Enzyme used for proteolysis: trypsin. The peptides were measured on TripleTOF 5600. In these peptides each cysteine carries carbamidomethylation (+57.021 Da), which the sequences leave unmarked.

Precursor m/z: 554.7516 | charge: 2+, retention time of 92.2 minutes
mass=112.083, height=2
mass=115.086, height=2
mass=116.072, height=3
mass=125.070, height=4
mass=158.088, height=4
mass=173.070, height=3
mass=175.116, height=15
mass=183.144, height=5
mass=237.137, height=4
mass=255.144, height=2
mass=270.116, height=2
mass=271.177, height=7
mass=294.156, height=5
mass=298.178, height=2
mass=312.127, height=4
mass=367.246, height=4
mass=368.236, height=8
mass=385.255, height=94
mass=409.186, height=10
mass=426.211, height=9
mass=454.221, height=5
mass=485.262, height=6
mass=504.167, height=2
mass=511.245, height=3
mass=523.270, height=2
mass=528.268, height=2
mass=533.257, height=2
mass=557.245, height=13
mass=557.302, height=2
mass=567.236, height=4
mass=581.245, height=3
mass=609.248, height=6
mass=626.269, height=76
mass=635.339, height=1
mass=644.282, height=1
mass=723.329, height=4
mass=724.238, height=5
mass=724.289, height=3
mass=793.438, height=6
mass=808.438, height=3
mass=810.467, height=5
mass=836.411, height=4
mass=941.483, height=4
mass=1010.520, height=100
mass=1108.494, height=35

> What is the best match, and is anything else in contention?
S[Phospho]MPRGDPLR
Est. probability: 0.99
Other contenders: none

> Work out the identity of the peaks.
mz,ion
175.116,y1 +R
385.255,y3 +PL
557.302,y5 +GD
810.467,y7 +PR
941.483,y8 +M
724.238,b6
158.088,y1-NH3
271.177,y2-NH3
368.236,y3-NH3
793.438,y7-NH3
454.221,b4-H3PO4
511.245,b5-H3PO4
626.269,b6-H3PO4
723.329,b7-H3PO4
836.411,b8-H3PO4
1108.494,precursor

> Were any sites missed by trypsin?
Yes; the enzyme missed 1, after R4.